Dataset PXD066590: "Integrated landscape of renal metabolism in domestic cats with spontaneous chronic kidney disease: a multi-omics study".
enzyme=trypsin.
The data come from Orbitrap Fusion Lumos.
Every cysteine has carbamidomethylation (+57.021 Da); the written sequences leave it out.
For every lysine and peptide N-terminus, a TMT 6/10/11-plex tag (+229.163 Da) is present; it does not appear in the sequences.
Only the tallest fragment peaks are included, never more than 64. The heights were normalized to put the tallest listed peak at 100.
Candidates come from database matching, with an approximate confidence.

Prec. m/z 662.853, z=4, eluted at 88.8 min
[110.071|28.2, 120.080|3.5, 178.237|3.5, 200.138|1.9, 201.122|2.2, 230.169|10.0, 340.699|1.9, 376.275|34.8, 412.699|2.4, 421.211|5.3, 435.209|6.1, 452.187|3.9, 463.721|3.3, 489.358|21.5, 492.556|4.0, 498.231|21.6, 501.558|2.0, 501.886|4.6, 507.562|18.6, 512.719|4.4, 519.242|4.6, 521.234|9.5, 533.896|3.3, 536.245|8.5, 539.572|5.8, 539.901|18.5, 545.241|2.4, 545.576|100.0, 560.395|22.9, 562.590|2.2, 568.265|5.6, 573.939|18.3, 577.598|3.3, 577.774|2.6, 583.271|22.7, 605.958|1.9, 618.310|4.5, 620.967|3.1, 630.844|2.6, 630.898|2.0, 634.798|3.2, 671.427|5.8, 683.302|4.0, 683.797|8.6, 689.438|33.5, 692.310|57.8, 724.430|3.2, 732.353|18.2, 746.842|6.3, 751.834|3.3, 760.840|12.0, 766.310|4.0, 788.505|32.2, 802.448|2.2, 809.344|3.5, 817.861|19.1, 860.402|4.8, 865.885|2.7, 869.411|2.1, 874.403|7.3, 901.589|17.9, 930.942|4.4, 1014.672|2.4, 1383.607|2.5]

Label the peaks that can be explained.
376.275 y1, 489.358 y2, 560.395 y3, 689.438 y4, 788.505 y5, 901.589 y6, 1014.672 y7, 519.242 b2, 618.310 b3, 732.353 b4, 869.411 b5, 435.209 b5(2+), 463.721 b6(2+), 521.234 b7(2+), 577.774 b8(2+), 634.798 b9(2+), 1383.607 b10, 692.310 b10(2+), 760.840 b11(2+), 507.562 b11(3+), 817.861 b12(2+), 545.576 b12(3+), 874.403 b13(2+), 583.271 b13(3+), 930.942 b14(2+), 620.967 b14(3+), 671.427 y4-18, 512.719 b7-17(2+), 683.302 b10-18(2+), 683.797 b10-17(2+), 751.834 b11-18(2+), 809.344 b12-17(2+), 865.885 b13-17(2+), 110.071 immonium H, 230.169 cleaved tag

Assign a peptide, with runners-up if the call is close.
* ECVNHGDLNDHNILVEAIK, confident, 99%

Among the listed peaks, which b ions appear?
b2, b3, b4, b5, b6, b7, b8, b9, b10, b11, b12, b13 and b14.